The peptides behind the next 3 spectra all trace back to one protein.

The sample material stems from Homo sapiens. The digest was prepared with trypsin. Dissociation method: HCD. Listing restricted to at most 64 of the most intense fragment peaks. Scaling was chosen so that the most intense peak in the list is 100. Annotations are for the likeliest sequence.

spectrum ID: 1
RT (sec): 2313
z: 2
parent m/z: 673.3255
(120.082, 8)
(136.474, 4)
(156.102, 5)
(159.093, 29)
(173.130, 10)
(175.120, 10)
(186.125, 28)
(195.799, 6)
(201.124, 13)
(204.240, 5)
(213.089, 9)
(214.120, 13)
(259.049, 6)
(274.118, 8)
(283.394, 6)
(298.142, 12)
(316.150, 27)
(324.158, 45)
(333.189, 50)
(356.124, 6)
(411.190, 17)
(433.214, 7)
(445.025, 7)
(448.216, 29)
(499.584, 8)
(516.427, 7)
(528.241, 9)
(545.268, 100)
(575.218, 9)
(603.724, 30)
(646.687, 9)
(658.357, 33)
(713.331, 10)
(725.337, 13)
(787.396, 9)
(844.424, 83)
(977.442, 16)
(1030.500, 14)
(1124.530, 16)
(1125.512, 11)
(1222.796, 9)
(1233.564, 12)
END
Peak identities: 175.120 (y(1)), 333.189 (y(3)), 448.216 (y(4)), 545.268 (y(5)), 658.357 (y(6)), 787.396 (y(7)), 844.424 (y(8)), 1030.500 (y(9)), 201.124 (b(2)), 316.150 (b(3)), 528.241 (y(5)-NH3), 298.142 (b(3)-H2O), 173.130 (a(2)), 213.089 (internal PN(deam)), 159.093 (Imm-W)
Peptide matches:
  ISDWGELPN(deam)GTR - 99%

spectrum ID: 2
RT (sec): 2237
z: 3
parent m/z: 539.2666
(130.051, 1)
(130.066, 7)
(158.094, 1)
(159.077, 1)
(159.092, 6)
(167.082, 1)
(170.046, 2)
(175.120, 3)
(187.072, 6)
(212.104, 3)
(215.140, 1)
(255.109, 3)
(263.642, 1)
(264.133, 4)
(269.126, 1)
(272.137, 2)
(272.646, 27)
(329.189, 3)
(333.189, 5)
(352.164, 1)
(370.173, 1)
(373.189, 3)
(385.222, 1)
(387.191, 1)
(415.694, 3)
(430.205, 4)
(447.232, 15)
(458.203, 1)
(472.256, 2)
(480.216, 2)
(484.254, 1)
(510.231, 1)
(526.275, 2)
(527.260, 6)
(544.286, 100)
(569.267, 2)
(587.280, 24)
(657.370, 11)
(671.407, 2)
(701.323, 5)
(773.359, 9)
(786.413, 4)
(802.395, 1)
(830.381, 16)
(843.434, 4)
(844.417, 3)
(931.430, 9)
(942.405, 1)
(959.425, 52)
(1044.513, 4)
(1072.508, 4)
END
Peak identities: 175.120 (y(1)), 333.189 (y(3)), 447.232 (y(4)), 544.286 (y(5)), 272.646 (y(5)++), 657.370 (y(6)), 329.189 (y(6)++), 786.413 (y(7)), 843.434 (y(8)), 272.137 (b(2)), 385.222 (b(3)), 472.256 (b(4)), 587.280 (b(5)), 773.359 (b(6)), 830.381 (b(7)), 415.694 (b(7)++), 959.425 (b(8)), 480.216 (b(8)++), 1072.508 (b(9)), 158.094 (y(1)-NH3), 430.205 (y(4)-NH3), 526.275 (y(5)-H2O), 527.260 (y(5)-NH3), 263.642 (y(5)-H2O++), 264.133 (y(5)-NH3++), 255.109 (b(2)-NH3), 569.267 (b(5)-H2O), 942.405 (b(8)-NH3), 931.430 (a(8)), 1044.513 (a(9)), 159.077 (internal GT), 187.072 (internal GE), 212.104 (internal PN), 269.126 (internal PNG), 370.173 (internal PNGT), 159.092 (Imm-W)
Peptide matches:
  DRISDWGELPNGTR - 99%

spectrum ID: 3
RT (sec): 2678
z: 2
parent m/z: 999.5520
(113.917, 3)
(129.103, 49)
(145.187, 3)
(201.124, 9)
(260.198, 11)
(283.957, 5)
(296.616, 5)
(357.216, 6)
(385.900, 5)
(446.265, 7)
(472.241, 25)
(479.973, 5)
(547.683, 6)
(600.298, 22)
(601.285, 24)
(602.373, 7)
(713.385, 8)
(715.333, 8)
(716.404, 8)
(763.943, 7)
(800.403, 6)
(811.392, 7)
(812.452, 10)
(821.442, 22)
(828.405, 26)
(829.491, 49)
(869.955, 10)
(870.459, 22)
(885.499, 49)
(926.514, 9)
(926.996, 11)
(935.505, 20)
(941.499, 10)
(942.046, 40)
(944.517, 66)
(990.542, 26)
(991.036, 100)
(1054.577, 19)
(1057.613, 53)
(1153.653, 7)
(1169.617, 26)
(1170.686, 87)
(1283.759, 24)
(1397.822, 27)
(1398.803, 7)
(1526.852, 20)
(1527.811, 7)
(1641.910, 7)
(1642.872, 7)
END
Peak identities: 260.198 (y(2)), 446.265 (y(4)), 602.373 (y(5)), 716.404 (y(6)), 829.491 (y(7)), 944.517 (y(8)), 1057.613 (y(9)), 1170.686 (y(10)), 1283.759 (y(11)), 1397.822 (y(12)), 1526.852 (y(13)), 763.943 (y(13)++), 1641.910 (y(14)), 821.442 (y(14)++), 885.499 (y(15)++), 942.046 (y(16)++), 357.216 (b(3)), 472.241 (b(4)), 601.285 (b(5)), 715.333 (b(6)), 828.405 (b(7)), 941.499 (b(8)), 1054.577 (b(9)), 1169.617 (b(10)), 869.955 (b(15)++), 129.103 (y(1)-H2O), 812.452 (y(7)-NH3), 926.514 (y(8)-H2O), 1153.653 (y(10)-NH3), 811.392 (b(7)-NH3), 201.124 (a(2)), 990.542 (parent-H2O++), 991.036 (parent-NH3++), 870.459 (b(15)++ iso1)
Peptide matches:
  DIKDENILIDLNRGELK - 99%

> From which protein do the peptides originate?
Serine/threonine-protein kinase pim-1 (PIM1, P11309).

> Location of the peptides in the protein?
DRISDWGELPNGTR (72-85), ISDWGELPNGTR (74-85), DIKDENILIDLNRGELK (167-183).

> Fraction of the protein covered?
31 of 313 residues, which is 10%.